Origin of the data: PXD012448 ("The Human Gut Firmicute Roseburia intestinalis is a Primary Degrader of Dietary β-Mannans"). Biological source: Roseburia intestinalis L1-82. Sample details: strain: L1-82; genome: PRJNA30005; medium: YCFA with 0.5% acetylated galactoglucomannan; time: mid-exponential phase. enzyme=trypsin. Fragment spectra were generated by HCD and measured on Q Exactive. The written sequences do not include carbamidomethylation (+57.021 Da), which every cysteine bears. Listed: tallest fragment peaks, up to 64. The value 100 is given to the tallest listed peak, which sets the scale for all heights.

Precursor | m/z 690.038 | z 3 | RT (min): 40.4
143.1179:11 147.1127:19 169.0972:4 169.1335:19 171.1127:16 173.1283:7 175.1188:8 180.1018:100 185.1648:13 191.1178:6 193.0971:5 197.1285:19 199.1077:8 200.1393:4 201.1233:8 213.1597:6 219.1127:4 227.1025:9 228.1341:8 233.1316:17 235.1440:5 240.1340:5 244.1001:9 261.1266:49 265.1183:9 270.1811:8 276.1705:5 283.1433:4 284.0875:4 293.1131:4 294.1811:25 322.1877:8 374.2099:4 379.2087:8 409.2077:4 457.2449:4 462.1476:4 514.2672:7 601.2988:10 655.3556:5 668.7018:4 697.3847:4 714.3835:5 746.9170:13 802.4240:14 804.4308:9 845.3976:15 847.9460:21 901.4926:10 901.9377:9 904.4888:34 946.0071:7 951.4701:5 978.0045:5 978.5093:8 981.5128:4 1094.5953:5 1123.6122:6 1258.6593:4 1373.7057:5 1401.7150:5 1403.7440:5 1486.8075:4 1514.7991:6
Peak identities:
mz,ion
147.1127,y1+
197.1285,b2-CH4SO+
233.1316,a2+
261.1266,b2+
276.1705,y2-H2O+
294.1811,y2+
374.2099,b3+
457.2449,y3+
514.2672,y4+
601.2988,y5+
668.7018,p-CH4SO+++
697.3847,y12++
714.3835,y6+
746.9170,y13++
804.4308,y14++
847.9460,y15++
904.4888,y16++
946.0071,y17-CH4SO++
978.0045,y17++
978.5093,y17++ iso1
1123.6122,y10+
Leading candidate: IM[Oxidation]ISDVNRPALQLSGYFK
Conf.: 99%
Other possibilities: none
Molecular formula: C93H150N24O27S
Matched intensity: 40%
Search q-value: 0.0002
Species: Roseburia intestinalis
Precursor neutral mass: 2067.092 Da
Order taken from the database: N7-R8, P9-Q12